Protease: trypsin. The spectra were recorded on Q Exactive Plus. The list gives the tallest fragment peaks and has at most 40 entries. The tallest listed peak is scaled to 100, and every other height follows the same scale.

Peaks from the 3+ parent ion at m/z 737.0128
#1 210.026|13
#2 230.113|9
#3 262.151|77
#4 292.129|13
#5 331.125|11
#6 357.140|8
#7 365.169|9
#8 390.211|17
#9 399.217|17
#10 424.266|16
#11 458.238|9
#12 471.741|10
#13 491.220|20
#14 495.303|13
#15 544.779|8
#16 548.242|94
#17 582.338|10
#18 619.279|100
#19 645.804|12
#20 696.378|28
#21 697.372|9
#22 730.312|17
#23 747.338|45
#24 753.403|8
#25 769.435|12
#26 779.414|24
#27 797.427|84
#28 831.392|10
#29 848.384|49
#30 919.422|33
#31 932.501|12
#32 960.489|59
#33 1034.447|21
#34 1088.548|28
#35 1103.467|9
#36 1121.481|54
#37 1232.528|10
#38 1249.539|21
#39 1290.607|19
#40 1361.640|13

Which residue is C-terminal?
That is arginine (R).

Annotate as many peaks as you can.
y2 +SR = 262.151; y5 +GGD = 491.220; y6 +G = 548.242; y7 +A = 619.279; y8 +Q = 747.338; y9 +T = 848.384; y10 +A = 919.422; y11 +D = 1034.447; y12 +S = 1121.481; y13 +Q = 1249.539; b4 = 424.266; b5 +A = 495.303; b6 +S = 582.338; b7 +N = 696.378; b8 +T = 797.427; b8^2 = 399.217; b9 +Y = 960.489; b10 +Q = 1088.548; b10^2 = 544.779; b12 +SD = 1290.607; b12^2 = 645.804; b13 +A = 1361.640; b16^2 +TQA = 831.392; y8-NH3 = 730.312; y8-H2O^2 = 365.169; y12-H2O = 1103.467; b8-H2O = 779.414; b8-H2O^2 = 390.211; b9-H2O^2 = 471.741; a8 = 769.435; TQ internal = 230.113; YQ internal = 292.129; QSD internal = 331.125

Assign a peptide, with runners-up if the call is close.
RPAVASNTYQSDATQAGGGDSR [99%]

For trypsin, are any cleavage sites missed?
Count: 0.

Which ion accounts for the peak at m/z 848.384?
At m/z 848.384 the ion is y9, which denotes the last 9 residues (TQAGGGDSR), charge 1+.

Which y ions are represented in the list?
y2, y5, y6, y7, y8, y9, y10, y11, y12 and y13.